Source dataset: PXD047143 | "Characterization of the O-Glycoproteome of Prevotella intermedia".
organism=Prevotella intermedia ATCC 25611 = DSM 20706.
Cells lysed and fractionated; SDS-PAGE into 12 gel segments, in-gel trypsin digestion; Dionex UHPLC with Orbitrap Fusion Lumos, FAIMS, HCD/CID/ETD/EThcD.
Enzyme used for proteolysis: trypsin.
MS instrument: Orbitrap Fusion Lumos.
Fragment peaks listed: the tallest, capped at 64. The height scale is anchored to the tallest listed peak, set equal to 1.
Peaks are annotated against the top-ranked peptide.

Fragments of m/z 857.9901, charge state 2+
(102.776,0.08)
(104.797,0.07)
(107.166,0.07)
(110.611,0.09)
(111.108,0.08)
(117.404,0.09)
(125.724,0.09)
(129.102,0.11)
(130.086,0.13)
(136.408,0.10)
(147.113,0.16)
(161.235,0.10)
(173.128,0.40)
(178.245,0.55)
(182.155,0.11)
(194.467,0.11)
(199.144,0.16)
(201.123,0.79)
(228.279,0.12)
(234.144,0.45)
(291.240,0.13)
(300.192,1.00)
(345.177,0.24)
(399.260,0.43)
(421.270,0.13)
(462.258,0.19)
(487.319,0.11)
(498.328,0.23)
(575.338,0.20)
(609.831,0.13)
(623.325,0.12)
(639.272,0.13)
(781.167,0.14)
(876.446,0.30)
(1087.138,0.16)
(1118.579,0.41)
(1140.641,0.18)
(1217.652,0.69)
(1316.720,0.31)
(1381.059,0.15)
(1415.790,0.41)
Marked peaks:
| m/z | ion |
|---|---|
| 147.113 | y(1) +K |
| 234.144 | y(2) +S |
| 462.258 | y(4) +VE |
| 575.338 | y(5) +L |
| 876.446 | y(7) +WD |
| 1118.579 | y(9) +NK |
| 1217.652 | y(10) +V |
| 1316.720 | y(11) +V |
| 1415.790 | y(12) +V |
| 201.123 | b(2) +SL |
| 300.192 | b(3) +V |
| 399.260 | b(4) +V |
| 498.328 | b(5) +V |
| 1140.641 | b(10) |
| 129.102 | y(1)-H2O |
| 130.086 | y(1)-NH3 |
| 345.177 | y(3)-H2O |
| 173.128 | a(2) |
| 199.144 | internal VV |
Peptide: SLVVVVNKWDLVESK, probability 99%
Formula: C79H131N19O23
Monoisotopic mass: 1713.9665 Da
Mass error: -0.5 ppm
Cleavages seen: 10 of 14
Protein: GTPase Der (der, A0A0S3ULG1)
Organism: Prevotella intermedia
Residues the ladder does not order: S1-L2, N7-K8, W9-D10, V12-E13